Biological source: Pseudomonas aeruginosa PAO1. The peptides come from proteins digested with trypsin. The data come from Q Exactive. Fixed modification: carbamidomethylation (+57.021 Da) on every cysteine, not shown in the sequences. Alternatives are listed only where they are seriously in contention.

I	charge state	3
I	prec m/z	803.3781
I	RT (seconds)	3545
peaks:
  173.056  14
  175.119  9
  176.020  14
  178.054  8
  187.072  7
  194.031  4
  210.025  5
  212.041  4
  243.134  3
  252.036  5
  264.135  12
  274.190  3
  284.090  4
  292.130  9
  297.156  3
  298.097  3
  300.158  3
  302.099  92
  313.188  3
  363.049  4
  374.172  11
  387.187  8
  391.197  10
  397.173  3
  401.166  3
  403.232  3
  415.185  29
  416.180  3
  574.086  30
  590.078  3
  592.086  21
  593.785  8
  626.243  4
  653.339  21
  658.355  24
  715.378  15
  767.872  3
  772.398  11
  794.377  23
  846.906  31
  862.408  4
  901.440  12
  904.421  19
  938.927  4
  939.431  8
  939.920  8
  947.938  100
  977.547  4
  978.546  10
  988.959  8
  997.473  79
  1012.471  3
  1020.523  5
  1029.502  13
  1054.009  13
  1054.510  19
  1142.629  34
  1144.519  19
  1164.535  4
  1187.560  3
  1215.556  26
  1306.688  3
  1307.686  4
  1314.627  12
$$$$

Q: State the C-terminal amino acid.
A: Arginine, symbol R.

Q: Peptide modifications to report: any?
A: None.

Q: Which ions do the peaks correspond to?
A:
| m/z | ion |
|---|---|
| 175.119 | y_1 |
| 403.232 | y_3 |
| 715.378 | y_7 |
| 1020.523 | y_10 |
| 653.339 | y_12^2 |
| 767.872 | y_14^2 |
| 846.906 | y_16^2 |
| 904.421 | y_17^2 |
| 947.938 | y_18^2 |
| 997.473 | y_19^2 |
| 1054.009 | y_20^2 |
| 173.056 | b_2 |
| 302.099 | b_3 |
| 415.185 | b_4 |
| 938.927 | y_18-H2O^2 |
| 988.959 | y_19-NH3^2 |
| 284.090 | b_3-H2O |
| 397.173 | b_4-H2O |
| 387.187 | a_4 |
| 187.072 | int GE |
| 243.134 | int EI |
| 300.158 | int GEI |
| 939.431 | y_18-H2O^2 13C |
| 1054.510 | y_20^2 13C |

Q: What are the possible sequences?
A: DGEIVSDSANDERPAHPSAGVER
Probability correct: 99%
Probable second peptide in the scan: QYVADQENPSAEVR, charge 2, m/z 803.38; its peaks: y_2 274.190, b_2 292.130, b_3 391.197, y_6 658.355, y_7 772.398, y_8 901.440, y_9 1029.502, y_10 1144.519, y_11 1215.556, y_12 1314.627